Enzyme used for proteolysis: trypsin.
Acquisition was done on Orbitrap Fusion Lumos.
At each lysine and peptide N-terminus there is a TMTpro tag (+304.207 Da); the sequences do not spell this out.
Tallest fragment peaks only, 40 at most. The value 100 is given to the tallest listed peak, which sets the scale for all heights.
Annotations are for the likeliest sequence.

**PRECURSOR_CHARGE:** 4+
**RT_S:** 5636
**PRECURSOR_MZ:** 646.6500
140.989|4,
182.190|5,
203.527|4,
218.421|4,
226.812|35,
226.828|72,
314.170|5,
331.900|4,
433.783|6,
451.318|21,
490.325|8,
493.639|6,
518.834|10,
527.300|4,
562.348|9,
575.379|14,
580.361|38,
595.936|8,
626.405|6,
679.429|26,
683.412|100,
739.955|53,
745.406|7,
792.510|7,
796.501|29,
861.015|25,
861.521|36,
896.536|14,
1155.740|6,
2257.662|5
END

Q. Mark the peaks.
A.
314.17,internal LEA
433.78,b2++
451.32,y1
490.33,b3++
518.83,b4++
562.35,y2-H2O
575.38,b5++
580.36,y2
679.43,y3
683.41,b7++
739.96,b8++
792.51,y4
796.50,b9++
861.02,b10++
861.52,b10++ isotope
896.54,b11++

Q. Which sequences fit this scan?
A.
1) EKIGITDILEAIVEK, 99%

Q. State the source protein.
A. Elongation factor 4 (lepA, P60930), residues 167 to 181.

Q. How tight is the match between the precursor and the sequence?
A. The theoretical m/z is 646.6502, which gives an error of -0.3 ppm.

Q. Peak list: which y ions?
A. y1, y2, y3 and y4.

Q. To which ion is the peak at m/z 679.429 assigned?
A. For m/z 679.429, the assignment is y3: the last 3 residues (VEK), charge 1+.